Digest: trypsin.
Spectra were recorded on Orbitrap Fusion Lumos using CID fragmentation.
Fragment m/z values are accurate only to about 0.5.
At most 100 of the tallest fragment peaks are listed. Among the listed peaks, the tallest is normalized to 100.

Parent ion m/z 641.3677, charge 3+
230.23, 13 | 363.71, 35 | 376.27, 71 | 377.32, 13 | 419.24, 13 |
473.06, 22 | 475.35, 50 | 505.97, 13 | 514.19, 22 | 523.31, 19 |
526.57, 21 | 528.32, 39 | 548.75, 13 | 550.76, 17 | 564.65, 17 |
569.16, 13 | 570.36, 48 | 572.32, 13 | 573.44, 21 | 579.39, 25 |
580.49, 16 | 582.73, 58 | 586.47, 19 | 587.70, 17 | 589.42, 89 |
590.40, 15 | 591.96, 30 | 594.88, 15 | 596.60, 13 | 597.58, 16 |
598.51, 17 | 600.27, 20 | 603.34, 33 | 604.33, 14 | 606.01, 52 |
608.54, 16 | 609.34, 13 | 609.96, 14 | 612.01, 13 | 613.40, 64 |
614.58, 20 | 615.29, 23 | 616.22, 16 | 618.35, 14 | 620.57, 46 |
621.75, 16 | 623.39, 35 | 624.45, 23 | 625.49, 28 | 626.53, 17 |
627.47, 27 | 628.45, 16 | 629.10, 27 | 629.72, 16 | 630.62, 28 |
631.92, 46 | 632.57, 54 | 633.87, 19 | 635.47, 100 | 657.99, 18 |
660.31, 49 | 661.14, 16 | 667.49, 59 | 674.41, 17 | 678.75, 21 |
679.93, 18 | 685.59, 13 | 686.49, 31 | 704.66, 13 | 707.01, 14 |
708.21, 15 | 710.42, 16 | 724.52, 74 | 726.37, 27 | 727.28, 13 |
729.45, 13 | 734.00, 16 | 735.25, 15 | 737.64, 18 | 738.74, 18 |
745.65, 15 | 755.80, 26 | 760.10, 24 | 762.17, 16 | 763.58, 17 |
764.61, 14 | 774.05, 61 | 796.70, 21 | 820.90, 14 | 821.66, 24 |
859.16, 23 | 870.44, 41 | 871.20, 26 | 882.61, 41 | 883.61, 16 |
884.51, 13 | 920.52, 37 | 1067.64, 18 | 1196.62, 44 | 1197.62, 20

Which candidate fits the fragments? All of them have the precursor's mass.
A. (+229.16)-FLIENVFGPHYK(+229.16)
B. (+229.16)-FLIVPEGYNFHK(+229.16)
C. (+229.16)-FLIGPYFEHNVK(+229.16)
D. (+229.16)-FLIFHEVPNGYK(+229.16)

(+229.16)-FLIGPYFEHNVK(+229.16), labeled C.

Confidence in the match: 99%
Peak assignments:
y1+: 376.27
y2+: 475.35
y3+: 589.42
y4+: 726.37
y4++: 363.71
y8++: 631.92
b3+: 603.34
b6+: 920.52
b7+: 1067.64
b8+: 1196.62
b9++: 667.49
b10++: 724.52
b11++: 774.05
y3-NH3+: 572.32
a5+: 729.45
y9++ or b4+: 660.31
p-H2O+++: 635.47
y1+ isotope: 377.32
y3+ isotope: 590.40
b3+ isotope: 604.33
y4+ isotope: 727.28
b8+ isotope: 1197.62